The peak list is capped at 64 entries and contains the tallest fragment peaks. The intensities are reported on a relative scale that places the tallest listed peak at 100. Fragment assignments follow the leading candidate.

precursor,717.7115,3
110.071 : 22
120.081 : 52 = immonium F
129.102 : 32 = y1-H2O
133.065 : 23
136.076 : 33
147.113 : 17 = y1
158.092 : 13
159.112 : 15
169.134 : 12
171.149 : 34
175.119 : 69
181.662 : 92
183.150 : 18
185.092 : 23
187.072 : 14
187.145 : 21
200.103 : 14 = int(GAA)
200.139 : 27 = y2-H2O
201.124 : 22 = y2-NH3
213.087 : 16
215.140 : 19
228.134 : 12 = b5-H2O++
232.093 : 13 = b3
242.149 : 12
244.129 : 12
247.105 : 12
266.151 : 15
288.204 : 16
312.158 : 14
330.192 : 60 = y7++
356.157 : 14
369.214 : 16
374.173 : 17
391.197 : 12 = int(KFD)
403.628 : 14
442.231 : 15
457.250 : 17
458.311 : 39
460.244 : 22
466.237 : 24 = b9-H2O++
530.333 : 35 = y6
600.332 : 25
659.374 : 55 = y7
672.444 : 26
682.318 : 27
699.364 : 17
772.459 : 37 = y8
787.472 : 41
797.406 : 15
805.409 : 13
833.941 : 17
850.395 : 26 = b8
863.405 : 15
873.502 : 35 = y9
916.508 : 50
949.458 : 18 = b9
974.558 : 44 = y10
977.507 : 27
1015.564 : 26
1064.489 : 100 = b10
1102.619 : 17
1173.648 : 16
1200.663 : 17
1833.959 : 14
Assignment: SGSIKFDDVDITTLEGAALAK [0.99]
Chemical formula: C94H155N23O34
Theoretical neutral mass: 2150.1107 Da
Backbone bonds with an ion: 10 of 20
Taxon: Mycobacterium tuberculosis
Neutral mass: 2150.113 Da
Apparently also in the isolation window: FQQVYVGEPSVEDTIGILR (3+), giving 175.12 (y1) | 288.20 (y2) | 458.31 (y4) | 672.44 (y6) | 787.47 (y7) | 916.51 (y8) | 1102.62 (y10)

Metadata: The sample analysed here came from Mycobacterium tuberculosis H37Rv. Enzymatic digestion was performed using trypsin. For these measurements the instrument was Orbitrap Eclipse.